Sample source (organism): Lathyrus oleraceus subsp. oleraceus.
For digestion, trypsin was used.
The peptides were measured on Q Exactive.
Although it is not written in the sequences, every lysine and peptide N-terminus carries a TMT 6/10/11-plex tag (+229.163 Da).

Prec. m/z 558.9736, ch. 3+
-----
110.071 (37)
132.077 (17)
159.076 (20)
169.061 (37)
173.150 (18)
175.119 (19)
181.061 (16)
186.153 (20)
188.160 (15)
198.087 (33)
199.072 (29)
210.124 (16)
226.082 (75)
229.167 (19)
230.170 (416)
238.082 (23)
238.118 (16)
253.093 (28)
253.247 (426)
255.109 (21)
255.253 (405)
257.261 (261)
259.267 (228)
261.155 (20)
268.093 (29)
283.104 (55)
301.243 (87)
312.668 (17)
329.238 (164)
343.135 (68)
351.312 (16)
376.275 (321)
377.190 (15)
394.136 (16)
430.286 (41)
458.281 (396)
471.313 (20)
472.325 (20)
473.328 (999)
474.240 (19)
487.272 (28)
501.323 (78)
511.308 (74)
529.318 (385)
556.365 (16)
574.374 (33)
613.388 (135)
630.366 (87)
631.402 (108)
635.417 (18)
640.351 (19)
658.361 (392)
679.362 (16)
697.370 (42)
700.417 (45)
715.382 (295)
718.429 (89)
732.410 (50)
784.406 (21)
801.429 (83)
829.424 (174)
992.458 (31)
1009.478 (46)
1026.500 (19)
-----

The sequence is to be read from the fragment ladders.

The precursor at m/z 558.9736 with charge 3+ has a neutral mass of 1673.899 Da.

y series (read from the C-terminus; start 19.018, water plus a proton):
y1 376.275: +357.257 = K(+229.16)
y2 473.328: +97.053 = P
y3 574.374: +101.046 = T
y4 631.402: +57.028 = G
y5 718.429: +87.027 = S
MH+ - last y ion: 956.48 = residues not identified by this step

The b series is read from the N-terminus and starts from a proton (1.007):
b1 329.238: +328.231 = V with the terminal +229.16
b2 458.281: +129.043 = E
b3 529.318: +71.037 = A
b4 658.361: +129.043 = E
b5 715.382: +57.021 = G
b6 829.424: +114.042 = N

Given the precursor mass, the b ion at 829.424 and the y ion at 718.429 break bonds that are 128.06 apart: Q

The peptide VEAEGNQSGTPK is the match, with a theoretical mass of 1673.899 Da.

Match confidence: 0.99
Fragment ions:
376.275 → y1
473.328 → y2
574.374 → y3
631.402 → y4
718.429 → y5
329.238 → b1
458.281 → b2
529.318 → b3
658.361 → b4
715.382 → b5
829.424 → b6
556.365 → y3-H2O
613.388 → y4-H2O
700.417 → y5-H2O
511.308 → b3-H2O
640.351 → b4-H2O
697.370 → b5-H2O
1026.500 → b8-H2O
301.243 → a1
430.286 → a2
501.323 → a3
630.366 → a4
801.429 → a6
159.076 → GT internal
230.170 → whole tag